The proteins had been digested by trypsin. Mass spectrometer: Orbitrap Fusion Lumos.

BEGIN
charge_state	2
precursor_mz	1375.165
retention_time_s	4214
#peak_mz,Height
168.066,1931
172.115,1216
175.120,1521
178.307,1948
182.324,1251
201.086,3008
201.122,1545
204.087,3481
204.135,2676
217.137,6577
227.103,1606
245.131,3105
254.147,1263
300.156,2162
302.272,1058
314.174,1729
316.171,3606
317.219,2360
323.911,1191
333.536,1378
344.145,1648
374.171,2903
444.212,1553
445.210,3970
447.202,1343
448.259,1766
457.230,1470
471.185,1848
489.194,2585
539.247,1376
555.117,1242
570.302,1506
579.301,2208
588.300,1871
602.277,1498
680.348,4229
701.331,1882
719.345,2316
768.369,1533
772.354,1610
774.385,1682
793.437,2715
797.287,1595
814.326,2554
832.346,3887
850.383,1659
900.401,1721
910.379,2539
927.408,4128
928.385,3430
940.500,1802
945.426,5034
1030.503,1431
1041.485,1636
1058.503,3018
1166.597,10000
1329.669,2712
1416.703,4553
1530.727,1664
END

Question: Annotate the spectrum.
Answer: 204.135 [y2]; 317.219 [y3]; 448.259 [y4]; 579.301 [y5]; 680.348 [y6]; 793.437 [y7]; 940.500 [y8]; 1166.597 [y10]; 1329.669 [y11]; 1416.703 [y12]; 245.131 [b2]; 316.171 [b3]; 445.210 [b4]; 217.137 [a2]; 300.156 [int AEV]; 314.174 [int IAE]; 344.145 [int EVD]; 374.171 [int PEF]; 588.300 [int PEFLT]; 719.345 [int PEFLTM]

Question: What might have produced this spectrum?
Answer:
- MIAEVDTTNSGTISYPEFLTMMLGK, probability 0.99

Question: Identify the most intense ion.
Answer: The signal at m/z 1166.597 corresponds to y10, namely the last 10 residues (PEFLTMMLGK), charge 1+.

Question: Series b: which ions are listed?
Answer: b2, b3 and b4.

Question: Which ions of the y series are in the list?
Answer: y2, y3, y4, y5, y6, y7, y8, y10, y11 and y12.